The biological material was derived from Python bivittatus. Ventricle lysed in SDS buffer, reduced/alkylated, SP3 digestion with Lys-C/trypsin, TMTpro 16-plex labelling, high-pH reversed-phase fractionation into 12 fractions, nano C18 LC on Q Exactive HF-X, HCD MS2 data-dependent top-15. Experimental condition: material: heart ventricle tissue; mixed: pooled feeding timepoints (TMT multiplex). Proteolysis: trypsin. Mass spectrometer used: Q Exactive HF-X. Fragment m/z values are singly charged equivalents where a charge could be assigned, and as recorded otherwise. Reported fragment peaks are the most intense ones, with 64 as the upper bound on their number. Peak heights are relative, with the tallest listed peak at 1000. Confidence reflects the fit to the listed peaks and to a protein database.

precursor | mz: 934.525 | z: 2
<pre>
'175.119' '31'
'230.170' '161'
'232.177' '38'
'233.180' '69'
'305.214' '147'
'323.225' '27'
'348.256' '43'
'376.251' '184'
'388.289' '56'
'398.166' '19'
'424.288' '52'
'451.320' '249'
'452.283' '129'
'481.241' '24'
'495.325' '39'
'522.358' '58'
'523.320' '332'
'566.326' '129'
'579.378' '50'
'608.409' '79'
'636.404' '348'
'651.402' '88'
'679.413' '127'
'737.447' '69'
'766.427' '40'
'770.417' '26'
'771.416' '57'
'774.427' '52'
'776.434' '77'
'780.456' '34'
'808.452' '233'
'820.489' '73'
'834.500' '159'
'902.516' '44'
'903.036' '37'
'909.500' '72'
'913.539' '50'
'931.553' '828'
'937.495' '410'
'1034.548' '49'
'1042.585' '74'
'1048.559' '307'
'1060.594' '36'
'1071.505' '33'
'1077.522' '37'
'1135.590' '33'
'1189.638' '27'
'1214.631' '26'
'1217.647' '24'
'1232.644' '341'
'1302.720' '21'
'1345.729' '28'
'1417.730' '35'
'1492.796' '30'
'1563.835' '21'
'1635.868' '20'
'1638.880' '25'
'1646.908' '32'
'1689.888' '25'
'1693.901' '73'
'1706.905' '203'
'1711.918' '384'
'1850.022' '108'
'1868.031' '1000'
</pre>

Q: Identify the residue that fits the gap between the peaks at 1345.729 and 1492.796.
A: gap=147.067; residue=phenylalanine (F); residue mass=147.068

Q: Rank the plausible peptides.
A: (tmtpro)-AFLPSPGQDEAK(tmtpro)
Match confidence: 99%

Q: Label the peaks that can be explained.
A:
451.320 → y1
522.358 → y2
651.402 → y3
766.427 → y4
1048.559 → y7
1135.590 → y8
1232.644 → y9
1345.729 → y10
1492.796 → y11
376.251 → b1
523.320 → b2
636.404 → b3
820.489 → b5
1217.647 → b9
1417.730 → b11
1214.631 → y9-H2O
348.256 → a1
495.325 → a2
608.409 → a3
1868.031 → precursor
398.166 → int PGQD
305.214 → whole tag
Probable co-eluting peptide: (tmtpro)-FNLEEPPGTQK(tmtpro) (2+, m/z 934.52): b2 566.326, y2 579.378, b3 679.413, y4 737.447, b4 808.452, y5 834.500, y6 931.553, b5 937.495, b6 1034.548, y7 1060.594, y8 1189.638, y9 1302.720